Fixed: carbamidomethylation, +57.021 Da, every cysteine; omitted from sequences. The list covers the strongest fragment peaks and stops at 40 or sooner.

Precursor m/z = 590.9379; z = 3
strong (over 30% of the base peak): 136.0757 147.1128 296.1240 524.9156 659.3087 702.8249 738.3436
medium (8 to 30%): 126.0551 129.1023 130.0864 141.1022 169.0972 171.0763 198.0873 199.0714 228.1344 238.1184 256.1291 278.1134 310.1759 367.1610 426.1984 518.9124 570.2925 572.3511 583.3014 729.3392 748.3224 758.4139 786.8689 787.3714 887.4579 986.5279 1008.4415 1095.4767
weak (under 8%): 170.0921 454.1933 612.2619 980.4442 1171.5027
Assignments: 147.1128 -> y1 +K | 310.1759 -> y2 +Y | 570.2925 -> y4 +PY | 659.3087 -> y10^2+ | 702.8249 -> y11^2+ +S | 738.3436 -> y12^2+ +A | 786.8689 -> y13^2+ +P | 524.9156 -> y13^3+ | 199.0714 -> b2 +[Gln->pyro-Glu]-QS | 296.1240 -> b3 +P | 367.1610 -> b4 +A | 454.1933 -> b5 +S | 129.1023 -> y1-H2O | 130.0864 -> y1-NH3 | 729.3392 -> y12-H2O^2+ | 278.1134 -> b3-H2O | 171.0763 -> a2 | 426.1984 -> a5 | 141.1022 -> internal PA-CO | 169.0972 -> internal PA | 238.1184 -> internal SPA-H2O | 256.1291 -> internal SPA | 748.3224 -> internal PERDYS | 136.0757 -> immonium Y | 787.3714 -> y13^2+ isotope
Best match: [Gln->pyro-Glu]-QSPASPERDYSPYYK, probability 0.99
Mods: cyclisation to pyroglutamate on the N-terminus; Intensity explained: 80%; Backbone bonds with an ion: 7 of 14; Protein: Keratin, type I cytoskeletal 13 (KRT13, P13646); Residues: 143-157; Species: Homo sapiens; Neutral mass: 1769.792 Da; Residues the ladder does not order: Q1-S2, P6-S11, P12-Y13

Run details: This one is from Homo sapiens. Sample details: material: saliva; clinical group: healthy; fraction: 7. Proteolytic enzyme: trypsin. Fragmentation: HCD.